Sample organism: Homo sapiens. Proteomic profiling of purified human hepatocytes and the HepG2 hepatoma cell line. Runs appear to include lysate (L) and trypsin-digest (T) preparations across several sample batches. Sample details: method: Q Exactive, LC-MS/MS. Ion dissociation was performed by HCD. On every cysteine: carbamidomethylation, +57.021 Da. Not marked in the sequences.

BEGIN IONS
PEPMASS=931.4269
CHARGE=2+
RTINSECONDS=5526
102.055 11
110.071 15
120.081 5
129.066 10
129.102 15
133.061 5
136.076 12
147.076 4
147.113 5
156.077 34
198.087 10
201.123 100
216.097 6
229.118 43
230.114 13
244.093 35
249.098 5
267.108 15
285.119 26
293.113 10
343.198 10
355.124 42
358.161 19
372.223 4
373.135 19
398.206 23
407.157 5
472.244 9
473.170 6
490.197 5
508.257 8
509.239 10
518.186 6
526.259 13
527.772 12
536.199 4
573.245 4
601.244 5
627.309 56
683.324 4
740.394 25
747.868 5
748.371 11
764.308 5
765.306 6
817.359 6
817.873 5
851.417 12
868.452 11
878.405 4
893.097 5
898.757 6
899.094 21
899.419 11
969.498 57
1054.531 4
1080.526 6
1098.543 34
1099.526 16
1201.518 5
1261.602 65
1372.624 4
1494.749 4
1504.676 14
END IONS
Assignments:
156.08  y1+ +H
285.12  y2+ +E
398.21  y3+ +I
526.26  y4+ +Q
627.31  y5+ +T
740.39  y6+ +I
868.45  y7+ +Q
969.50  y8+ +T
1098.54  y9+ +E
1261.60  y10+ +Y
1504.68  y12+ +N[Deamidated]Q
229.12  b2+ +DI
358.16  b3+ +E
601.24  b5+ +N[Deamidated]Q
764.31  b6+ +Y
267.11  y2-H2O+
509.24  y4-NH3+
851.42  y7-NH3+
1080.53  y9-H2O+
1372.62  y11-NH3+
201.12  a2+
216.10  int N[Deamidated]Q-CO
230.11  int TQ
244.09  int N[Deamidated]Q
293.11  int YE
343.20  int TQI
355.12  int EN[Deamidated]Q-H2O
373.14  int EN[Deamidated]Q
407.16  int N[Deamidated]QY
536.20  int EN[Deamidated]QY
102.06  imm(E)
110.07  imm(H)
136.08  imm(Y)
Match: DIEN[Deamidated]QYETQITQIEH
Probability correct: 70%
Other candidates: DIENQ[Deamidated]YETQITQIEH, 25%
Protein match: Keratin, type I cytoskeletal 9 (KRT9, P35527) | Protein positions: 340-354 | Species: Homo sapiens